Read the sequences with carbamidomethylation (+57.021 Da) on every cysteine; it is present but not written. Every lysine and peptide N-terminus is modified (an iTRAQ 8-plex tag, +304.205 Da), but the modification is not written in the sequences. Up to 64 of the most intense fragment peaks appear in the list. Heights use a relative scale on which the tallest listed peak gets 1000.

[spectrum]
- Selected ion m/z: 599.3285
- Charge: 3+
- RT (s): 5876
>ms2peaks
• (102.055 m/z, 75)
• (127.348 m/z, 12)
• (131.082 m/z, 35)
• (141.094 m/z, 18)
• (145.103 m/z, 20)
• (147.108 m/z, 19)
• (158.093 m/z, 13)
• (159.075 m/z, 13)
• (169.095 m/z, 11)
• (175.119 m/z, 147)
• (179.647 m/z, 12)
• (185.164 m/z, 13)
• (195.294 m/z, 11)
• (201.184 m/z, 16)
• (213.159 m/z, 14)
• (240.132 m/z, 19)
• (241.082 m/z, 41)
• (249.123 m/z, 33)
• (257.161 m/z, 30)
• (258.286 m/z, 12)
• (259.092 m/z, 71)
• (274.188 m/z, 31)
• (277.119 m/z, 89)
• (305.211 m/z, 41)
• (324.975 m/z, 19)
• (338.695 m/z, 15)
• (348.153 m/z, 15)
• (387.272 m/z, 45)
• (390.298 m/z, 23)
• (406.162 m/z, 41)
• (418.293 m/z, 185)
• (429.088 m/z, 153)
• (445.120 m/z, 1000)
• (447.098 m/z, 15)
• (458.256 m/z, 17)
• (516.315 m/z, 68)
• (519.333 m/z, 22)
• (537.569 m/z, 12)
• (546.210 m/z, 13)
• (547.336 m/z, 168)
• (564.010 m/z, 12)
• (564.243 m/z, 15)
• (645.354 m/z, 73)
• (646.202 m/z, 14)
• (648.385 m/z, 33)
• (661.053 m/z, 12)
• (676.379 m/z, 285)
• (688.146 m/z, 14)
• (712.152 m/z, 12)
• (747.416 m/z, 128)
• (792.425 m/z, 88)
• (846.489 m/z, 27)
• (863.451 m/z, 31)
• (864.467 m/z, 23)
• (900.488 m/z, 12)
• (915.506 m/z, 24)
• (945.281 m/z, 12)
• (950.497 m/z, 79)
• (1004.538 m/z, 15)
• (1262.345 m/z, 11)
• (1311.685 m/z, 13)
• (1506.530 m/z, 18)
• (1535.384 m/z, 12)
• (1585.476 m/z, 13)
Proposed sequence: IEEAVSAFEELVR, 0.99
Molecular formula: C73[13C]7H130N19[15N]O26
Calculated mass: 1794.9670 Da
Mass error: -1.9 ppm
Bond coverage: 12 of 12
Observed mass: 1794.964 Da
Assignments: 102.055 is E immonium; 131.082 is int. SA-28; 158.093 is y1-17; 159.075 is int. SA; 175.119 is y1; 185.164 is int. LV-28; 213.159 is int. LV; 241.082 is int. EE-18; 249.123 is int. FE-28; 257.161 is y2-17; 259.092 is int. EE; 274.188 is y2; 277.119 is int. FE; 305.211 is intact tag; 348.153 is int. AFE; 387.272 is y3; 390.298 is a1; 406.162 is int. FEE; 418.293 is b1; 516.315 is y4; 519.333 is a2; 547.336 is b2; 645.354 is y5; 648.385 is a3; 676.379 is b3; 747.416 is b4; 792.425 is y6; 846.489 is b5; 863.451 is y7; 864.467 is y7+i; 915.506 is b6-18; 950.497 is y8; 1004.538 is b7

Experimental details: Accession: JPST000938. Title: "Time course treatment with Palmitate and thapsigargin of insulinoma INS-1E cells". The sample derives from Rattus rattus. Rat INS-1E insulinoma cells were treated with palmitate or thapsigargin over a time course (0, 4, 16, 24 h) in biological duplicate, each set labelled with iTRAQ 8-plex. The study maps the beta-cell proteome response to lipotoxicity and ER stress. Conditions of this sample: material: INS-1E insulinoma cells; strain: INS-1E. Digestion was done with trypsin. MS2 spectra: HCD, acquired on LTQ Orbitrap Velos.